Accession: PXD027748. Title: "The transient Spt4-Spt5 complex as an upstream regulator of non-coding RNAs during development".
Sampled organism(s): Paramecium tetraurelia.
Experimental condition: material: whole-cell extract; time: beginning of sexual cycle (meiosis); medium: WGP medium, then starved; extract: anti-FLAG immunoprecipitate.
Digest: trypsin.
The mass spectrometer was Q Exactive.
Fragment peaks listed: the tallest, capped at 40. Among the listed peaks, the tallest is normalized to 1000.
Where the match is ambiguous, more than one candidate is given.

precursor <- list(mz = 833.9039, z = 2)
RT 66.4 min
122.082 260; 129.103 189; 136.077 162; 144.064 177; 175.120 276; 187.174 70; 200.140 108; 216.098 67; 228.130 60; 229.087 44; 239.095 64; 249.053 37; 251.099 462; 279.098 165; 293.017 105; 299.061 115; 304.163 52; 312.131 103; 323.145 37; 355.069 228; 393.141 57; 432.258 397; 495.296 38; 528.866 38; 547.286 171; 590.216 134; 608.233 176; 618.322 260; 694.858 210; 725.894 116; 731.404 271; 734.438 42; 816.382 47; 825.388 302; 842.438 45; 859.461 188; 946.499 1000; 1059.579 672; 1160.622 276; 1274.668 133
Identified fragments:
175.120: y1
304.163: y2
432.258: y3
547.286: y4
618.322: y5
731.404: y6
859.461: y7
946.499: y8
1059.579: y9
1160.622: y10
1274.668: y11
694.858: y12(2+)
279.098: b2
393.141: b3
608.233: b5
842.438: y7-17
590.216: b5-18
251.099: a2
825.388: precursor-17(2+)
216.098: int NT
136.077: immonium Y
Putative peptide: DYNNTLSQLADKER
Certainty: 99%
Modified residues: none; Share of listed intensity explained: 74%; Taxon: Paramecium tetraurelia; Order not fixed by the main ion series: D1-Y2